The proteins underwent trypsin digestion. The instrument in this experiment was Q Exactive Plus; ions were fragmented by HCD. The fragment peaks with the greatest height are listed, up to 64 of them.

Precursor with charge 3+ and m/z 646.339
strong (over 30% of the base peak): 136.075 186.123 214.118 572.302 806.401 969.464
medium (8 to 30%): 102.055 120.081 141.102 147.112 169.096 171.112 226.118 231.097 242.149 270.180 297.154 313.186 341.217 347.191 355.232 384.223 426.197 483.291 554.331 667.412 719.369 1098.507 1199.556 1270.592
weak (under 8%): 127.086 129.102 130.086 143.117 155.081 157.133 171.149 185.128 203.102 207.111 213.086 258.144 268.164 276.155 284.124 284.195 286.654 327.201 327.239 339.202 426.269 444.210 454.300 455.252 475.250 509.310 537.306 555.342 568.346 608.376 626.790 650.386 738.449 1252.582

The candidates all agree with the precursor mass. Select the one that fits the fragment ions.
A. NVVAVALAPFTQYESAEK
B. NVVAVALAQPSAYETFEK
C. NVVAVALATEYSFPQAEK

The answer is C.

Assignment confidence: 99%
Fragment assignments:
a2: 186.12
y5: 572.30
b2: 214.12
imm. Y: 136.08
y7: 806.40
y8: 969.46
y6: 719.37
imm. F: 120.08
b3: 313.19
b6: 554.33
b4: 384.22
VA internal: 171.11
imm. E: 102.06
y3: 347.19
AVAL internal: 355.23
PQ internal: 226.12
y9: 1098.51
TE internal: 231.10
AVA internal: 242.15
PQAE internal: 426.20
b5: 483.29
y10: 1199.56
VAVA internal: 341.22
b7: 667.41
VVA internal: 270.18
PQA internal: 297.15
y11: 1270.59
y1: 147.11
y11-H2O: 1252.58
b7-NH3: 650.39
TE-CO internal: 203.10
b8: 738.45
b6-NH3: 537.31
AL internal: 185.13
VA-CO internal: 143.12
y2: 276.16
y5²⁺: 286.65
y1-NH3: 130.09
y1-H2O: 129.10
AL-CO internal: 157.13
y2-H2O: 258.14
y11-H2O²⁺: 626.79
VAL internal: 284.20
y4: 475.25
TE-H2O internal: 213.09